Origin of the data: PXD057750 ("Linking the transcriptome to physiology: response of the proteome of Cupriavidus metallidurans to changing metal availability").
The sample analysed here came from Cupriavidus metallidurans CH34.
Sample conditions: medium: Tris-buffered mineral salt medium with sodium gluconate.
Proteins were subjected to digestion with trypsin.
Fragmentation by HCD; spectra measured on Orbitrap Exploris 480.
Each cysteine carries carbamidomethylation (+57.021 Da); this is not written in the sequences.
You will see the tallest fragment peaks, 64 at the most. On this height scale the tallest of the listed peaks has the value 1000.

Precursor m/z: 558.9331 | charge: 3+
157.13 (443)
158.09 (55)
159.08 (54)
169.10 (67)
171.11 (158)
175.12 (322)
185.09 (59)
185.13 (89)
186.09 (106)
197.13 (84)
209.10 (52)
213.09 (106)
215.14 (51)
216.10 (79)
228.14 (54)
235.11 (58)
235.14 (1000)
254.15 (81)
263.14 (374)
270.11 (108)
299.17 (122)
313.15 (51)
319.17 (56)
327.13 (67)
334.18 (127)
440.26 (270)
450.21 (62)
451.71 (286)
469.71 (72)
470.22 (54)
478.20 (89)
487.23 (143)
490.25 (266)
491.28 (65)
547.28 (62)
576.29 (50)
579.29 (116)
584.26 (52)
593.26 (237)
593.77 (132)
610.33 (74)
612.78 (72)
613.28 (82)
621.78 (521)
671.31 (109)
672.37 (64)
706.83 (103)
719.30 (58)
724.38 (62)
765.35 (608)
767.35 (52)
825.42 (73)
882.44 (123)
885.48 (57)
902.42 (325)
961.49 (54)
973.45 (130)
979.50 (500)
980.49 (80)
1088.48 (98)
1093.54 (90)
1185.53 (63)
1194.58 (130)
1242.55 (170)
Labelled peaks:
* 158.09 = y1-NH3+
* 171.11 = internal VA
* 175.12 = y1+
* 185.09 = internal PN(deam)-CO
* 209.10 = internal AH
* 213.09 = internal PN(deam)
* 228.14 = internal AVG
* 235.14 = a2+
* 254.15 = internal VGP
* 263.14 = b2+
* 270.11 = internal GPN(deam)
* 334.18 = b3+
* 451.71 = y8++
* 478.20 = internal PN(deam)AHG
* 487.23 = y9++
* 579.29 = y5+
* 584.26 = y11-H2O++
* 593.26 = y11++
* 612.78 = y12-H2O++
* 613.28 = y12-NH3++
* 621.78 = y12++
* 671.31 = y13++
* 706.83 = y14++
* 765.35 = y7+
* 902.42 = y8+
* 973.45 = y9+
* 1088.48 = y10+
* 1185.53 = y11+
* 1242.55 = y12+
Possible sequences:
1) YVAVGPN(deam)AHGESGPYR: very strong
Mods: deamidation on N7; Molecular formula: C74H107N21O24; Monoisotopic mass: 1673.7798 Da; Precursor mass error: -1.4 ppm; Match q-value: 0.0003; From protein: PGDYG protein (Rmet_0168, Q1LS22)